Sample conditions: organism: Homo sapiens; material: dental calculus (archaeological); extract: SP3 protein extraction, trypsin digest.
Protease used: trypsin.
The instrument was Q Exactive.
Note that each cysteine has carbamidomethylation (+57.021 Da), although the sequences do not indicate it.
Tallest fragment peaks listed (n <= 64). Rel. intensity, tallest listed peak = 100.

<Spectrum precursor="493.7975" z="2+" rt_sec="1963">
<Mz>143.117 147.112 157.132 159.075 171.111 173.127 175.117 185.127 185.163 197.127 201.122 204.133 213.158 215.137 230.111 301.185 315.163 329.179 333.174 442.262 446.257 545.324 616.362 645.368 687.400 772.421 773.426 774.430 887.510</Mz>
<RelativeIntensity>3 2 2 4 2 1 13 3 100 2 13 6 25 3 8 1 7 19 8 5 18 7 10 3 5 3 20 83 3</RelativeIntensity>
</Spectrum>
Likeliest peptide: VISAAVIEGK
Confidence in the match: 0.99
Modified residues: none | Molecular formula: C44H79N11O14 | Monoisotopic mass: 985.5808 Da | Error: -0.4 ppm | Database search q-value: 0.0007
Peak identities: 147.112 y(1) +K, 204.133 y(2) +G, 333.174 y(3) +E, 446.257 y(4) +I, 545.324 y(5) +V, 616.362 y(6) +A, 687.400 y(7) +A, 774.430 y(8) +S, 887.510 y(9) +I, 213.158 b(2) +VI, 442.262 b(5) +SAA, 315.163 y(3)-H2O, 185.163 a(2), 143.117 internal AV-CO, 159.075 internal SA, 171.111 internal AV, 173.127 internal IS-CO, 201.122 internal IS, 230.111 internal SAA, 329.179 internal SAAV